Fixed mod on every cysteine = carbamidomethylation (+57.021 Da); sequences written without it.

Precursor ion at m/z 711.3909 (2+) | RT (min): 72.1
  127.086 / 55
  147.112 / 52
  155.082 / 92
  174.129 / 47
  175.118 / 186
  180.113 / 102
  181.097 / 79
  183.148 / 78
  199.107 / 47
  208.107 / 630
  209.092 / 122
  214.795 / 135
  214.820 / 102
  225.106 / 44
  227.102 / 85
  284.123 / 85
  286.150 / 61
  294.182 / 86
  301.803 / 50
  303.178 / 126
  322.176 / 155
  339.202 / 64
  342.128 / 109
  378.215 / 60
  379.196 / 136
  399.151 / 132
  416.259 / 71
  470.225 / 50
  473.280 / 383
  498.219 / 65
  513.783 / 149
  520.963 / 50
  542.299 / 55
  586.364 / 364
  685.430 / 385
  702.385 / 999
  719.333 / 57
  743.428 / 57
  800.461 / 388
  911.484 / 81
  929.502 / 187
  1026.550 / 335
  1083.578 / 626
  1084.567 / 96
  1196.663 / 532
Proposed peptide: QPIGPEDVLGLQR [very strong]
Modifications: none | Cleavages seen: 11 of 12 | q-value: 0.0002 | Measured neutral mass: 1420.767 Da | Order not fixed by the main ion series: Q1-P2
Annotation:
mz,ion
127.086,int. GP-CO
155.082,int. GP
175.118,y1
199.107,int. PE-CO
208.107,b2-H2O
209.092,b2-NH3
227.102,int. PE
284.123,int. GPE
286.150,y2-NH3
303.178,y2
322.176,b3-NH3
339.202,b3
342.128,int. PED
378.215,b4-H2O
379.196,b4-NH3
399.151,int. GPED
416.259,y3
473.280,y4
513.783,y9++
542.299,y10++
586.364,y5
685.430,y6
702.385,prec-H2O++
719.333,b7-H2O
800.461,y7
911.484,y8-H2O
929.502,y8
1026.550,y9
1083.578,y10
1196.663,y11

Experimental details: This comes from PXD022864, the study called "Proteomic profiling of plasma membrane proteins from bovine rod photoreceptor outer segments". The study's record names Bos taurus and Mus musculus. Proteins digested with trypsin/LysC on paramagnetic beads; retinal sections dissolved in SDS/Tris; C18 trap and HSS T3 column, 90 min gradient; Q Exactive HF DDA, positive mode. Recorded for this sample: material: retina serial section; section number: 5. Enzymatic digestion was performed using trypsin. Tandem mass spectra were obtained on Q Exactive HF by means of HCD fragmentation.